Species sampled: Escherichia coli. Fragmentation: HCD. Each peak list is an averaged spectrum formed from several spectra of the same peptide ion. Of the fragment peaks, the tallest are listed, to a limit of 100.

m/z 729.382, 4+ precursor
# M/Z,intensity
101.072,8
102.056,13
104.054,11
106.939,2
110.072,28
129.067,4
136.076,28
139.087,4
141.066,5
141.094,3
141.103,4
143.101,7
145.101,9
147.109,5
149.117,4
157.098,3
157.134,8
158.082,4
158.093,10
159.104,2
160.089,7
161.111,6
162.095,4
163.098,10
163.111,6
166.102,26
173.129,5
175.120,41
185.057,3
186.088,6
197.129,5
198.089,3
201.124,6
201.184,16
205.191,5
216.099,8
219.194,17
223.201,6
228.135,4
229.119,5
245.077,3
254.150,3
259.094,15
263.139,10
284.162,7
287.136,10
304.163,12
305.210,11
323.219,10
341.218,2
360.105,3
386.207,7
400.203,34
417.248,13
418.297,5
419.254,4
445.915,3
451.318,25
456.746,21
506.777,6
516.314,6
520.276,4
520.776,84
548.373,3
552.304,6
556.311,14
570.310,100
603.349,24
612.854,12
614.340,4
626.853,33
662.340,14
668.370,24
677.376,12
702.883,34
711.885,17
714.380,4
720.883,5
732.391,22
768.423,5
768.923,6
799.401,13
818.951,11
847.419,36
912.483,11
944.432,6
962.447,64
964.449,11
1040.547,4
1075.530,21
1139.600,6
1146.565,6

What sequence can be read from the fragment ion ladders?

The 4+ precursor at m/z 729.382 corresponds to a neutral mass of 2913.499 Da.

Here is the y series, read from the C-terminus and starting from water plus a proton (19.018):
y1 175.120: +156.102 = R
y2 304.163: +129.043 = E
y3 417.248: +113.085 = L/I
y4 516.314: +99.066 = V
y5 603.349: +87.035 = S
y6 732.391: +129.042 = E
y7 847.419: +115.028 = D
y8 962.447: +115.028 = D
y9 1075.530: +113.083 = L/I
y10 1146.565: +71.035 = A
Final y -> MH+: 1767.94 = a gap of unknown composition

Series: b; read from: N-terminus; start: a proton (1.007):
b1 419.254: +418.247 = N with the terminal +304.21
b3 662.340: +243.086 = a gap, perhaps D + Q, or E + N, or G + W
b4 799.401: +137.061 = H
b5 912.483: +113.082 = L/I
b6 1040.547: +128.064 = Q
b7 1139.600: +99.053 = V

The complement of y 1146.565 lies 629.35 from b 1139.600: a gap of unknown composition

Combined: [iTRAQ8plex]-N{243.086}HLQV{629.35}ALDDESVLER. These steps give only the mass of each gap. L is written for L/I.

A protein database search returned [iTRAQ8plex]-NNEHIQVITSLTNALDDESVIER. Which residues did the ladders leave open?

Gap 243.086 -> NE (243.086)
Gap 629.35 -> ITSLTN (629.338)
Calculated mass 2913.499 Da; observed 2913.499 Da.

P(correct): 99%
Peak identities:
immonium Q	101.072
immonium E	102.056
immonium H	110.072
y(1)-17	158.093
SL-28 internal	173.129
y(1)	175.120
NA internal	186.088
TN-18 internal	198.089
SL internal	201.124
TN internal	216.099
QV internal	228.135
LD internal	229.119
DE internal	245.077
y(2)-17	287.136
y(2)	304.163
tag ion	305.210
IQV internal	341.218
DDE internal	360.105
b(4)^2	400.203
y(3)	417.248
b(1)	419.254
b(5)^2	456.746
y(4)	516.314
b(6)^2	520.776
b(7)^2	570.310
y(5)	603.349
b(8)^2	626.853
b(3)	662.340
b(9)-18^2	668.370
b(9)^2	677.376
b(10)-18^2	711.885
y(6)-18	714.380
b(10)^2	720.883
y(6)	732.391
b(11)-18^2	768.423
b(11)-17^2	768.923
b(4)	799.401
b(12)-18^2	818.951
y(7)	847.419
b(5)	912.483
y(8)-18	944.432
y(8)	962.447
b(6)	1040.547
y(9)	1075.530
b(7)	1139.600
y(10)	1146.565